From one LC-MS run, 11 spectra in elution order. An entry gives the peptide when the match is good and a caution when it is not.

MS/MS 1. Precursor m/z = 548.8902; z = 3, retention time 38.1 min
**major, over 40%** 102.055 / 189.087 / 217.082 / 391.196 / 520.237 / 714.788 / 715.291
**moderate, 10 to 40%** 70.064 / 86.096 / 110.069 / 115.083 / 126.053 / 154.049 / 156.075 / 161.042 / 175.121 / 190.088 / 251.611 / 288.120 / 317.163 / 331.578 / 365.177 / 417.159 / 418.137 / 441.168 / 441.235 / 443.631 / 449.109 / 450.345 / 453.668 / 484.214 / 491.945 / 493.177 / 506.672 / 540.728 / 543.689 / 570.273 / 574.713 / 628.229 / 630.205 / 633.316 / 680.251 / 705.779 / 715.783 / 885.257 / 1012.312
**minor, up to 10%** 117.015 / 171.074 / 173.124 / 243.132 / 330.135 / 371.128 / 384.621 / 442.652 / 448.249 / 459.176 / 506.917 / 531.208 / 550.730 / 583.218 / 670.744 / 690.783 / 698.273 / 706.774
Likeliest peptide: SEAEEEADELESER + a sodium ion in place of a proton (+21.982 Da) (site open) (highly likely)
From protein: ATP synthase subunit H (atpH, I3R1C5); Neutral mass: 1643.649 Da
Labelled peaks:
ion	m/z
y1	175.12
y3	391.20
y4	520.24
y5	633.32
y5²⁺	317.16
y12²⁺	714.79
b2	217.08
b3	288.12
b4	417.16
y12-H2O²⁺	705.78
a2	189.09
internal EAEE	459.18
imm L/I	86.10
imm E	102.06
a2 isotope	190.09
y12²⁺ isotope	715.29

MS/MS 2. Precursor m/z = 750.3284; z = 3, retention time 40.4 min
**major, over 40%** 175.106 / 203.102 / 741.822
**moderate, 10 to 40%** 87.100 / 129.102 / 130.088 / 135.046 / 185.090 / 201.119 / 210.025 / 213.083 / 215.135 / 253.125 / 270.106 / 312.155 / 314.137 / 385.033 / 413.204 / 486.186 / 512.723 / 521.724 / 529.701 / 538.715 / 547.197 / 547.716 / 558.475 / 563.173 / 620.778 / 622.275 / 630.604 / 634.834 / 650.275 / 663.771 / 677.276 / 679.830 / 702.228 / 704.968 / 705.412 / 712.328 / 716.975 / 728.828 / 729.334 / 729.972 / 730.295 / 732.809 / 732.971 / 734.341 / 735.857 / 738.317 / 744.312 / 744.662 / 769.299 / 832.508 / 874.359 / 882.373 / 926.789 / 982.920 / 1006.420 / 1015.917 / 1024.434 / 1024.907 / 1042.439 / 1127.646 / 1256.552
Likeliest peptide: TTEGNDM(ox)EVTLDNTDGMRPH (less likely)
Neutral mass: 2247.963 Da
Labelled peaks:
ion	m/z
y2	253.13
y6	712.33
y9	1042.44
y9²⁺	521.72
y11	1256.55
b2	203.10
y9-H2O	1024.43
y9-H2O²⁺	512.72
y13-NH3²⁺	734.34
b2-H2O	185.09
b3-H2O	314.14
b5-NH3	486.19
a2	175.11
precursor-H2O³⁺	744.31

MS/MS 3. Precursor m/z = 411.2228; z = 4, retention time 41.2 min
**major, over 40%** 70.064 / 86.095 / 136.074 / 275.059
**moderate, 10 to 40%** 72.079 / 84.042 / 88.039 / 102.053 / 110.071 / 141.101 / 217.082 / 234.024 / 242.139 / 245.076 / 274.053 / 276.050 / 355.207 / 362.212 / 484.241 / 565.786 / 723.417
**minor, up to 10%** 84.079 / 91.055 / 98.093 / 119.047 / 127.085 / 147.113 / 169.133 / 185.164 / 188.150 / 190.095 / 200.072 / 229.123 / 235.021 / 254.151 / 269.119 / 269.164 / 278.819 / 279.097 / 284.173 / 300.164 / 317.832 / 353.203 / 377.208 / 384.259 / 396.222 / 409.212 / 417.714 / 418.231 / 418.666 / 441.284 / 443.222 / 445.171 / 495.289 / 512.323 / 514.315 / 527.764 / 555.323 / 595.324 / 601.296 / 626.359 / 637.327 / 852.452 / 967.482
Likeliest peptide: (carb)-LVKGAYDEPASIAHK (about even); alternatively LVK(carb)GAYDEPASIAHK (less likely)
Same sequence; the site is what is uncertain.
From protein: proline dehydrogenase (yusM, I3R1E5); Neutral mass: 1640.862 Da
Labelled peaks (first sequence):
ion	m/z
y1	147.11
y2	284.17
y3	355.21
y5	555.32
y6	626.36
y7	723.42
y7²⁺	362.21
y8	852.45
y9	967.48
y9²⁺	484.24
y10²⁺	565.79
y11²⁺	601.30
b3	384.26
b4	441.28
b5	512.32
y5-H2O²⁺	269.16
y7-H2O²⁺	353.20
b5-NH3	495.29
internal DE-CO	217.08
internal DE	245.08
internal YD	279.10
imm P	70.06
imm V	72.08
imm K-NH3	84.08
imm L/I	86.10
imm D	88.04
imm E	102.05
imm H	110.07
imm Y	136.07

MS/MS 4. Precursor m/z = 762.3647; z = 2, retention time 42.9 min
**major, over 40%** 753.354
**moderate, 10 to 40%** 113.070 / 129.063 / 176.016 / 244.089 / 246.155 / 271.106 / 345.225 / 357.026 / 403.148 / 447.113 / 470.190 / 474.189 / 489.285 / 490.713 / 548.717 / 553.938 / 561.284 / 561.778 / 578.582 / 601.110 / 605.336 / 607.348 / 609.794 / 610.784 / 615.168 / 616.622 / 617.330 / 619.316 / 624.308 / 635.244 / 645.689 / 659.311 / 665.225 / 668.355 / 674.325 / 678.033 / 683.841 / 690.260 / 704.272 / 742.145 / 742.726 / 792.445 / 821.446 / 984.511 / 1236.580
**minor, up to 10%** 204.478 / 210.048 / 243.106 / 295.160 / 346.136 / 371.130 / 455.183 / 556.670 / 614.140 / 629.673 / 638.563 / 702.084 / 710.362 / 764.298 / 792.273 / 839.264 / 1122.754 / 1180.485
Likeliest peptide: TGEN(deam)HYDVYVVAR (highly likely)
Molecular formula: C67H98N18O23; Calculated monoisotopic mass: 1522.7052 Da; From protein: Cytochrome C oxidase subunit II (cbaB, I3R352); Neutral mass: 1522.715 Da
Labelled peaks:
ion	m/z
y2	246.16
y3	345.23
y5	607.35
y7	821.45
y8	984.51
y9²⁺	561.28
y10	1236.58
b4	403.15
y10-H2O²⁺	609.79
y11-H2O²⁺	674.33
precursor-H2O²⁺	753.35

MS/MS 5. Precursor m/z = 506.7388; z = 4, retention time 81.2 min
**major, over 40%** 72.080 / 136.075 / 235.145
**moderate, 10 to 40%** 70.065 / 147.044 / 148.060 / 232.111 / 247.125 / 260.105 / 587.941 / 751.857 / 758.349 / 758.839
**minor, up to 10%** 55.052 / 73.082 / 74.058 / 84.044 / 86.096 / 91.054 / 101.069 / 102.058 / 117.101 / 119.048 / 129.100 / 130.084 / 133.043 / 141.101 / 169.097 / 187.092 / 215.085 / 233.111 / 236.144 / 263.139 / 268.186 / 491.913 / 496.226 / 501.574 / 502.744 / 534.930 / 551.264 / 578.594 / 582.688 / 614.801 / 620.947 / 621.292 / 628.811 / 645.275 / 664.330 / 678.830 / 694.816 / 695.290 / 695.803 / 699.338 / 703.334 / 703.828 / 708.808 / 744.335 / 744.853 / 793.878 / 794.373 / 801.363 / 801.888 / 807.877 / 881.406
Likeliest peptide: no reliable match
Neutral mass: 2022.926 Da

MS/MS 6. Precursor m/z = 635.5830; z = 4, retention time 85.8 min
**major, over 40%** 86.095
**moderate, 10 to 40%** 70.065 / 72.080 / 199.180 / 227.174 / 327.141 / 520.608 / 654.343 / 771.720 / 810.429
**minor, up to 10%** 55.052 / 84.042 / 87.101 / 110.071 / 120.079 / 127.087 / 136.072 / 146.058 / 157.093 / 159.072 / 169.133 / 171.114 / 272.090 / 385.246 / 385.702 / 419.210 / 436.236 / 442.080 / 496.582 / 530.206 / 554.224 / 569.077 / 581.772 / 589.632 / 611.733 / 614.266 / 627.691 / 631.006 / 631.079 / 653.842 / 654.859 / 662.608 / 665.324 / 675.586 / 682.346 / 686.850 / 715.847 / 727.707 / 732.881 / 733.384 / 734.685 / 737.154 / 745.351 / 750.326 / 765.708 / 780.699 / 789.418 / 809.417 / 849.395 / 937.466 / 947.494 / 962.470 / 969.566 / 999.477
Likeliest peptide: IIDEADAVILGTPVYHGSYSGVLK + a sodium ion in place of a proton (+21.982 Da) (site open) (about even)
Neutral mass: 2538.303 Da
Labelled peaks:
ion	m/z
y8	810.43
y9	947.49
y12²⁺	653.84
y12³⁺	436.24
y14²⁺	732.88
y15²⁺	789.42
y21³⁺	733.38
y22³⁺	771.72
y23³⁺	809.42
b2	227.17
b7	750.33
b8	849.40
b9	962.47
b18²⁺	937.47
a2	199.18
precursor-H2O⁴⁺	631.08
internal AV	171.11
internal ILGT	385.25
imm P	70.07
imm V	72.08
imm L/I	86.10
imm H	110.07
y12²⁺ isotope	654.34

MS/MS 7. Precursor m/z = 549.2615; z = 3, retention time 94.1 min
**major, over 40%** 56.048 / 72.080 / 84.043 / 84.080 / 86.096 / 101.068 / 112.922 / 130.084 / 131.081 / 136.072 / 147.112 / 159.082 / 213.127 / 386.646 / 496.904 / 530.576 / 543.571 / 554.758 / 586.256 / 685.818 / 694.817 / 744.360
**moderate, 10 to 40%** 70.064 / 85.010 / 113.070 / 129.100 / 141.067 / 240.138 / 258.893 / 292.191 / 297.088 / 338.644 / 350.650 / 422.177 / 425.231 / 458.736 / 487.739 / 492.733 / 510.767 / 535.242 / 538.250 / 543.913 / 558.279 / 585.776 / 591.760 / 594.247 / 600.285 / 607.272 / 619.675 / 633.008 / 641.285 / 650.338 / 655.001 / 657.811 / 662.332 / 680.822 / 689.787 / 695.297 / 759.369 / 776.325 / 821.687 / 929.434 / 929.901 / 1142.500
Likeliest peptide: GTVFDVDVLSDIAEK with a potassium ion in place of a proton (+37.956 Da) (unlocalised) (about even)
Neutral mass: 1644.763 Da
Labelled peaks:
ion	m/z
y1	147.11
y6	662.33
y12²⁺	694.82
y13²⁺	744.36
y1-NH3	130.08
y5-NH3	558.28
y10-H2O²⁺	554.76
y12-H2O²⁺	685.82
b2-H2O	141.07
b3-H2O	240.14
a2	131.08
imm V	72.08
imm E-H2O	84.04
imm K-NH3	84.08
imm L/I	86.10

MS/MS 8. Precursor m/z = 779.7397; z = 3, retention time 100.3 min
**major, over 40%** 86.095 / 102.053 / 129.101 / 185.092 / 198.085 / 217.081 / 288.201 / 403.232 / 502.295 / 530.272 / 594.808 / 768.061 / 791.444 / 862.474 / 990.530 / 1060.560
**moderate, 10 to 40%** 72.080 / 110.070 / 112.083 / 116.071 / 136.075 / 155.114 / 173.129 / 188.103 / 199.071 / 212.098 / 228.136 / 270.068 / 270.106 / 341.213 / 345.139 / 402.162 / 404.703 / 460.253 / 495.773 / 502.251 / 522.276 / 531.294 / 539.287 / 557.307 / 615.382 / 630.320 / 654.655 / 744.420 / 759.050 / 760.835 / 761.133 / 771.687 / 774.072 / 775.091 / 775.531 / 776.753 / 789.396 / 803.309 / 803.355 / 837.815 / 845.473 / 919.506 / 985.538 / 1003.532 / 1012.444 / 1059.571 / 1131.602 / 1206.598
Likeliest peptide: (carb)-LALEHALAGASEAGGTTELVDLR (more likely than not)
Neutral mass: 2336.197 Da
Labelled peaks:
ion	m/z
y2	288.20
y3	403.23
y4	502.30
y5	615.38
y6	744.42
y7	845.47
y9	1003.53
y10	1060.56
y11	1131.60
b2	228.14
b3	341.21
b7	791.44
b8	862.47
b9	919.51
b9²⁺	460.25
b10	990.53
b10²⁺	495.77
b11²⁺	539.29
b12	1206.60
y9-H2O	985.54
y10-NH3²⁺	522.28
y11-H2O²⁺	557.31
b11-H2O	1059.57
b12-H2O²⁺	594.81
b13-H2O²⁺	630.32
a1	129.10
precursor-NH3³⁺	774.07
internal SE-H2O	199.07
internal SE	217.08
internal GASE	345.14
imm V	72.08
imm L/I	86.10
imm E	102.05
imm H	110.07

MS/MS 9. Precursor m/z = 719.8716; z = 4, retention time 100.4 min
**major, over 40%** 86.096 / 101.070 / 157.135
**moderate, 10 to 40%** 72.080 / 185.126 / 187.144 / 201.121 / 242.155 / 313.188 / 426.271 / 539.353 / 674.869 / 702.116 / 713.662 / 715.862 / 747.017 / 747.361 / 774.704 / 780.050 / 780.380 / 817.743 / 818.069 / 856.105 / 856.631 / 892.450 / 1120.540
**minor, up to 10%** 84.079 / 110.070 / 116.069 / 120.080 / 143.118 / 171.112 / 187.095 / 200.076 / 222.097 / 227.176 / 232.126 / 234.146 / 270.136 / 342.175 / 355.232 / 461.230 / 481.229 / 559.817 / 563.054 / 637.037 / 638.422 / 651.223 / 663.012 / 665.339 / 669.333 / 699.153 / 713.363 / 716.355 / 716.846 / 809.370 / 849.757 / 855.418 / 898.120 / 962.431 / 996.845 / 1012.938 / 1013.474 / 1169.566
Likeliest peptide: ALQLLVTLTGNLGEQGTGLDHYVGQEK, carrying a sodium ion in place of a proton (+21.982 Da) at an undetermined site (about even)
Neutral mass: 2875.457 Da
Labelled peaks:
ion	m/z
y4	461.23
y13²⁺	716.36
y18²⁺	962.43
y21³⁺	747.02
y22²⁺	1169.57
y22³⁺	780.05
y23³⁺	817.74
y25³⁺	898.12
y26⁴⁺	702.12
b2	185.13
b3	313.19
b4	426.27
b5	539.35
b6	638.42
a2	157.14
internal GNLG	342.18
internal LQL	355.23
imm V	72.08
imm K-NH3	84.08
imm L/I	86.10
imm Q	101.07
imm H	110.07
y22³⁺ isotope	780.38

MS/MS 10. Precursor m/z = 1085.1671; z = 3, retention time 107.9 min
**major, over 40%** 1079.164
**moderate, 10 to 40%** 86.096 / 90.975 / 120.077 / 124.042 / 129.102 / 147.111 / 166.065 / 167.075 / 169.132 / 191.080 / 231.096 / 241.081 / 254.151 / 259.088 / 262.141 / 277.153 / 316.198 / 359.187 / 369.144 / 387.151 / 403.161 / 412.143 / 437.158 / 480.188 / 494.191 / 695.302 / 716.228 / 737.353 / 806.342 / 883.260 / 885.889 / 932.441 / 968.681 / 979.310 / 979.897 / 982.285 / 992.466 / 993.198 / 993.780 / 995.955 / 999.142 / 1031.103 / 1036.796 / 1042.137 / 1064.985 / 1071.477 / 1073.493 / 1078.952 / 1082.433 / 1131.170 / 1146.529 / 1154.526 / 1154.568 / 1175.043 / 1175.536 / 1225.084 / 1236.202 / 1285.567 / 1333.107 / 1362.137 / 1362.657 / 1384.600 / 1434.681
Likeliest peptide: EEQGSFQVGYLAGLLTTQEFAAGAGETTPDK, carrying a calcium ion in place of two protons (+37.947 Da) at an undetermined site (less likely)
Neutral mass: 3252.479 Da
Labelled peaks:
ion	m/z
y1	147.11
y2	262.14
y3	359.19
y21²⁺	1064.99
y22²⁺	1146.53
y23²⁺	1175.04
y26²⁺	1362.14
y30³⁺	1042.14
b2	259.09
b3	387.15
b7	806.34
y1-H2O	129.10
b2-H2O	241.08
b3-H2O	369.14
a2	231.10
precursor-H2O³⁺	1079.16
imm L/I	86.10
y23²⁺ isotope	1175.54

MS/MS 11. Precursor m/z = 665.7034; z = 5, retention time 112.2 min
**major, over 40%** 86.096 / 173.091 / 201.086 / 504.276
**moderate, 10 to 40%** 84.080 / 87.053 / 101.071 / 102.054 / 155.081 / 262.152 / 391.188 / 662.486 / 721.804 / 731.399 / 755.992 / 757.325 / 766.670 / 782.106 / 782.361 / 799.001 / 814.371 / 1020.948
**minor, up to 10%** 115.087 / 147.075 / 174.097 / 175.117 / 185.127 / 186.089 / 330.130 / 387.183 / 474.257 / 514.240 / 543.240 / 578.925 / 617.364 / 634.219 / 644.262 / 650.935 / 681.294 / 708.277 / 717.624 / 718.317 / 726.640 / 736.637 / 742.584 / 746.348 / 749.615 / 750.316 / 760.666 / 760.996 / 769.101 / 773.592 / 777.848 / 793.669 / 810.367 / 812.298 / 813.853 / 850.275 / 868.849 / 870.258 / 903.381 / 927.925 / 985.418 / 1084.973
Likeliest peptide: AEEIRQDGQEQADDIIAAAESDAENILESR plus a calcium ion in place of two protons (+37.947 Da), site not determined (highly likely)
From protein: A-type ATP synthase subunit E (atpE, I3R1C8); Neutral mass: 3323.481 Da
Labelled peaks:
ion	m/z
y1	175.12
y2	262.15
y3	391.19
y4	504.28
y5	617.36
y6	731.40
y17²⁺	927.93
y18²⁺	985.42
y19²⁺	1020.95
y20²⁺	1084.97
b2	201.09
b3	330.13
b9²⁺	514.24
b14²⁺	812.30
b15²⁺	868.85
a2	173.09
internal IA	185.13
imm L/I	86.10
imm N	87.05
imm Q	101.07
imm E	102.05

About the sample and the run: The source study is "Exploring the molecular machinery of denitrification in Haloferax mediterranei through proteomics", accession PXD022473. Biological source: Haloferax mediterranei ATCC 33500. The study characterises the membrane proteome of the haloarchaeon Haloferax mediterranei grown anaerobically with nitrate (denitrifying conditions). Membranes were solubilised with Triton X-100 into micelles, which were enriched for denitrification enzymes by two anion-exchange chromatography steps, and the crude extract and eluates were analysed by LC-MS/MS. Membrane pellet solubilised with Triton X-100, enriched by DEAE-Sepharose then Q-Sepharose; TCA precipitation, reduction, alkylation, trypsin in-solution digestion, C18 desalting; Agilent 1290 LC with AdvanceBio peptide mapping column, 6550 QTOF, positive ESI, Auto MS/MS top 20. Conditions of this sample: strain: R-4 (ATCC 33500); material: membrane fraction (detergent micelles); genotype: wild type; treatment: anaerobic with 50 mM nitrate (denitrifying); time: 6 days anaerobic incubation; medium: 20% salt water with 0.5% yeast extract; extract: Triton X-100 solubilised membrane proteins; method: reversed-phase peptide LC, positive ESI QTOF, Auto MS/MS. Protein cleavage by trypsin. Tandem mass spectra were obtained by CID.